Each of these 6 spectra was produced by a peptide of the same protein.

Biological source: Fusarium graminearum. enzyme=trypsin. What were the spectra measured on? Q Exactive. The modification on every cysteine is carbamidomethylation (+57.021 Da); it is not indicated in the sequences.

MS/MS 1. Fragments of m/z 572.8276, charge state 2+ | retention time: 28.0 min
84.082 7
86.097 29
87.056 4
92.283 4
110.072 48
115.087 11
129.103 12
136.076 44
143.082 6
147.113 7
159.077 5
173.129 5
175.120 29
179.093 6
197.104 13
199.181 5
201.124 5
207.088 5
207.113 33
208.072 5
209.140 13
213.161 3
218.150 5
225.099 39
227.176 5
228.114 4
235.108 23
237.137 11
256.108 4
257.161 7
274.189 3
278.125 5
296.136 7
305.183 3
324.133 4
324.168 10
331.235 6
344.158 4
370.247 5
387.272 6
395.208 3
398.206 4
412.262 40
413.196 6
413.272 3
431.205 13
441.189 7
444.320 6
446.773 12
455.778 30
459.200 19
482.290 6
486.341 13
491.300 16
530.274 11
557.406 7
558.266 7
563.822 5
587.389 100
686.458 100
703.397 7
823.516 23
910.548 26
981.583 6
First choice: YASHVTVLVR
Confidence in the match: 0.99
Ion assignments: y1 175.120 | y2 274.189 | y3 387.272 | y4 486.341 | y5 587.389 | y6 686.458 | y7 823.516 | y7^2 412.262 | y8 910.548 | y8^2 455.778 | y9 981.583 | y9^2 491.300 | b2 235.108 | b4 459.200 | b5 558.266 | y2-NH3 257.161 | y3-NH3 370.247 | y8-H2O^2 446.773 | y9-H2O^2 482.290 | b4-H2O 441.189 | a2 207.113 | a4 431.205 | a5 530.274 | precursor-H2O^2 563.822 | internal AS 159.077 | internal VT-CO 173.129 | internal SH-CO 197.104 | internal VT 201.124 | internal SH-H2O 207.088 | internal HV-CO 209.140 | internal VL 213.161 | internal SH 225.099 | internal HV 237.137 | internal ASH-H2O 278.125 | internal ASH 296.136 | internal SHV 324.168 | internal ASHV 395.208 | L/I immonium 86.097 | H immonium 110.072 | Y immonium 136.076

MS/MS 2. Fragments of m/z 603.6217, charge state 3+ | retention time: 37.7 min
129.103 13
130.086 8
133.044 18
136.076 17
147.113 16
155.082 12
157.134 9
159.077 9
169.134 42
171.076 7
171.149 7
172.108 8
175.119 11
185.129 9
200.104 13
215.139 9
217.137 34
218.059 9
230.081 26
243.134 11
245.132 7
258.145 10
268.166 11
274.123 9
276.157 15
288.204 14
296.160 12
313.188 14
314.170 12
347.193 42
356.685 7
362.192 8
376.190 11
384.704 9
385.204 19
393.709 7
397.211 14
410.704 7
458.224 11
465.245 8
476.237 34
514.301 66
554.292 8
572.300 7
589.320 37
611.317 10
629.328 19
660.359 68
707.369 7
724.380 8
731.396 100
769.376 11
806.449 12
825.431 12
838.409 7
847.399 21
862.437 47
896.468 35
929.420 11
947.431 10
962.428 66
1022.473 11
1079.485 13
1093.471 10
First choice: QAITSAGTGCMAALEAEK
Confidence in the match: 0.99
Ion assignments: y1 147.113 | y2 276.157 | y3 347.193 | y4 476.237 | y5 589.320 | y6 660.359 | y7 731.396 | y8 862.437 | y9 1022.473 | y10 1079.485 | b2 200.104 | b3 313.188 | b6 572.300 | b7 629.328 | b10 947.431 | y1-H2O 129.103 | y1-NH3 130.086 | y2-H2O 258.145 | y4-H2O 458.224 | b3-NH3 296.160 | b4-NH3 397.211 | b6-H2O 554.292 | b7-H2O 611.317 | b10-H2O 929.420 | a2 172.108 | internal AI-CO 157.134 | internal SA 159.077 | internal AI 185.129 | internal IT 215.139 | internal GC 218.059 | internal LE 243.134 | internal MAA 274.123 | internal ALE 314.170 | C(cam) immonium 133.044

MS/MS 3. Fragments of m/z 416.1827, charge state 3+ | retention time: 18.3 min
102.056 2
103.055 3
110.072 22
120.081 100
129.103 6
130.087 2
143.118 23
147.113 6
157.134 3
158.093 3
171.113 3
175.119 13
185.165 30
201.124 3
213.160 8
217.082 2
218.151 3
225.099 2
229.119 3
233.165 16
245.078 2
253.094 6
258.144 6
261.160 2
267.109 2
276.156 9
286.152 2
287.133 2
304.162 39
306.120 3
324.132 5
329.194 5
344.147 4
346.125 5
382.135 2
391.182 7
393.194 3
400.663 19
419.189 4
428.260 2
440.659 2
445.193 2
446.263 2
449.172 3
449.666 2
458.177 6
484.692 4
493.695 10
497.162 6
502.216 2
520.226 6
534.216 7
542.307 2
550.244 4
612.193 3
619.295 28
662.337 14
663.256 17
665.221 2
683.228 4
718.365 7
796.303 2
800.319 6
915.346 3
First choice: FLADHEDDER
Confidence in the match: 0.99
Ion assignments: y1 175.119 | y2 304.162 | y3 419.189 | y4 534.216 | y5 663.256 | y6 800.319 | y6^2 400.663 | y7 915.346 | y7^2 458.177 | y8^2 493.695 | b2 261.160 | y1-NH3 158.093 | y2-H2O 286.152 | y2-NH3 287.133 | y7-H2O^2 449.172 | y7-NH3^2 449.666 | y8-H2O^2 484.692 | a2 233.165 | internal ED-CO 217.082 | internal DH-CO 225.099 | internal ED 245.078 | internal DH 253.094 | internal HE 267.109 | internal ADH 324.132 | internal DHE 382.135 | internal DHED 497.162 | E immonium 102.056 | H immonium 110.072 | F immonium 120.081

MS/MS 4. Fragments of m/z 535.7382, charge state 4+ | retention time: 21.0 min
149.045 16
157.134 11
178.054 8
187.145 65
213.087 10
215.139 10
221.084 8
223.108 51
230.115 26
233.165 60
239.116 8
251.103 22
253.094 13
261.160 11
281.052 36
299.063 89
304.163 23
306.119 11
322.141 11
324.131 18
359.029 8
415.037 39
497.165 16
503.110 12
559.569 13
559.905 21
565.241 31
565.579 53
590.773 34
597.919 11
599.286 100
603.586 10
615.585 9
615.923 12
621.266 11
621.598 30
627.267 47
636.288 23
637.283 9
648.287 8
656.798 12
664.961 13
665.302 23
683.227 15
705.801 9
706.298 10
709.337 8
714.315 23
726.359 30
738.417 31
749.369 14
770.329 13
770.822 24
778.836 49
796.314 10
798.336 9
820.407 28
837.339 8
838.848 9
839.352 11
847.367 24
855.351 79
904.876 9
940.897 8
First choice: FLADHEDDERADERPNPN
Confidence in the match: 0.99
Ion assignments: y2 230.115 | y6 726.359 | y10^2 599.286 | y11^2 656.798 | y12^2 714.315 | y13^2 778.836 | y14^2 847.367 | y14^3 565.241 | y15^2 904.876 | y15^3 603.586 | y16^3 627.267 | y17^3 664.961 | b2 261.160 | y2-NH3 213.087 | y6-NH3 709.337 | y10-NH3^2 590.773 | y11-NH3^2 648.287 | y12-NH3^2 705.801 | y13-NH3^2 770.329 | y14-NH3^2 838.848 | a2 233.165 | internal ADH 324.131 | internal DHED 497.165 | y14^3 13C 565.579 | y12-NH3^2 13C 706.298 | y14-NH3^2 13C 839.352

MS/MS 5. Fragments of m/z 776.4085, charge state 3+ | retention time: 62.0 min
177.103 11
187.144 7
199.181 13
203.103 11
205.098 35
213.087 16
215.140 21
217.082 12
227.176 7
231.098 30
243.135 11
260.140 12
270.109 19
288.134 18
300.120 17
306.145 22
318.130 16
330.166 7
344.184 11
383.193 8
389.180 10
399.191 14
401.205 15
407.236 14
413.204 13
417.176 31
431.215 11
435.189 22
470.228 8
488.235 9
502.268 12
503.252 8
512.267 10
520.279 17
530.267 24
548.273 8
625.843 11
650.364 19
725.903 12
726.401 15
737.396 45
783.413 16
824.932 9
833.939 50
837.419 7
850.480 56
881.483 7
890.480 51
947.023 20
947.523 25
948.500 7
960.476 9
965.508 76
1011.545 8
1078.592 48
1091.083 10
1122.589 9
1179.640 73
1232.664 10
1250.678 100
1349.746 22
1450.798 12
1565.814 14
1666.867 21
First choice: FGTEIITDTVATLDLSSRPYK
Confidence in the match: 0.99
Ion assignments: y5 650.364 | y6 737.396 | y7 850.480 | y8 965.508 | y9 1078.592 | y10 1179.640 | y11 1250.678 | y11^2 625.843 | y12 1349.746 | y13 1450.798 | y13^2 725.903 | y14 1565.814 | y14^2 783.413 | y15 1666.867 | y15^2 833.939 | y16^2 890.480 | y17^2 947.023 | y18^2 1011.545 | b2 205.098 | b3 306.145 | b4 435.189 | b5 548.273 | y11-H2O 1232.664 | y15-H2O^2 824.932 | y16-H2O^2 881.483 | b3-H2O 288.134 | b4-H2O 417.176 | b5-H2O 530.267 | b9-H2O 960.476 | a2 177.103 | a5 520.279 | internal IT-CO 187.144 | internal II-CO 199.181 | internal TE-CO 203.103 | internal TE-H2O 213.087 | internal IT 215.140 | internal TD 217.082 | internal II 227.176 | internal TE 231.098 | internal EI 243.135 | internal TDT-H2O 300.120 | internal TDT 318.130 | internal ITD 330.166 | internal TEI 344.184 | internal GTEI 401.205 | internal ITDT 431.215 | y13^2 13C 726.401 | y17^2 13C 947.523

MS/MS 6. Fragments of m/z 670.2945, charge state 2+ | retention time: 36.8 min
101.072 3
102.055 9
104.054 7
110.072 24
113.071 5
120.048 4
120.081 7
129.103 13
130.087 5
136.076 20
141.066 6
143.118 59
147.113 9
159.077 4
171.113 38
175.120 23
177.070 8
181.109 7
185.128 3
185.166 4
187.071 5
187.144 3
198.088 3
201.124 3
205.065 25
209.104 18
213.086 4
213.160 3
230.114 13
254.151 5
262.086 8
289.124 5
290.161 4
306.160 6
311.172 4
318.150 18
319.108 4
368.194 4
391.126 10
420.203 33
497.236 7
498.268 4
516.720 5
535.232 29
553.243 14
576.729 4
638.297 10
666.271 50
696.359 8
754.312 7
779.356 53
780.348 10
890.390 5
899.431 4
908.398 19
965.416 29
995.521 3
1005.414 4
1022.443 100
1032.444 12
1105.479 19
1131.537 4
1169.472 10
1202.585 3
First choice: GIM[Oxidation]GGELMDNMR
Confidence in the match: 0.99
Ion assignments: y1 175.120 | y2 306.160 | y3 420.203 | y4 535.232 | y5 666.271 | y6 779.356 | y7 908.398 | y8 965.416 | y9 1022.443 | y10 1169.472 | b2 171.113 | b3 318.150 | y7-H2O 890.390 | y9-NH3 1005.414 | y10-CH4SO 1105.479 | y10-NH3^2 576.729 | b3-CH4SO 254.151 | b4-CH4SO 311.172 | b5-CH4SO 368.194 | b6-CH4SO 497.236 | a2 143.118 | precursor-CH4SO^2 638.297 | internal GE-CO 159.077 | internal M[Oxidation]G-CO 177.070 | internal GE 187.071 | internal M[Oxidation]G 205.065 | internal M[Oxidation]GG 262.086 | internal M[Oxidation]GGE 391.126 | E immonium 102.055 | M immonium 104.054

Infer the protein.
Thioredoxin reductase (FUG_LOCUS258036, A0A4E9DI83, Gibberella zeae).

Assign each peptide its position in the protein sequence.
GIMGGELMDNMR (118-129), FGTEIITDTVATLDLSSRPYK (135-155), YASHVTVLVR (232-241), QAITSAGTGCMAALEAEK (353-370), FLADHEDDER (371-380), FLADHEDDERADERPNPN (371-388).

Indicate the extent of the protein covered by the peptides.
20% of the protein: 79 of 388 residues.